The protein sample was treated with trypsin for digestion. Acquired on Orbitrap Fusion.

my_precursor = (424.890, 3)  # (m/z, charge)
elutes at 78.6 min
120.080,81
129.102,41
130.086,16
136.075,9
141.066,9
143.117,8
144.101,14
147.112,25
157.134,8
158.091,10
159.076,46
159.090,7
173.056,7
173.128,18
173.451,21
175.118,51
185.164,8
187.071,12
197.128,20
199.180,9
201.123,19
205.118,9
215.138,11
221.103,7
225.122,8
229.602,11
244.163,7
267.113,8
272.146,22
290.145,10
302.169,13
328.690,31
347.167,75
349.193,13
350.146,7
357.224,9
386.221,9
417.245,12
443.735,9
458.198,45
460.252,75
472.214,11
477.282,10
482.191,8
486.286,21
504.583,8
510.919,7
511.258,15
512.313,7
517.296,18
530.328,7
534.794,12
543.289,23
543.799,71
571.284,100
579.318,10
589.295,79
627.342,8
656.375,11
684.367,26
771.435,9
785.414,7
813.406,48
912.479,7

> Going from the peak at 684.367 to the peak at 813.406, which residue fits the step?
Measured gap 129.039 versus residue mass 129.043: a match to glutamate (E).

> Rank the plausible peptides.
DADRLIELGDR - very high, 99%

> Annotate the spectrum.
158.091 y1-NH3; 159.076 a2; 173.056 int GD; 175.118 y1; 187.071 b2; 229.602 b4^2; 290.145 y2; 347.167 y3; 458.198 b4; 460.252 y4; 477.282 y8-H2O^2; 486.286 y8^2; 534.794 y9-H2O^2; 543.289 a5; 543.799 y9^2; 571.284 b5; 579.318 y10^2; 589.295 y5; 656.375 a6; 684.367 b6; 785.414 a7; 813.406 b7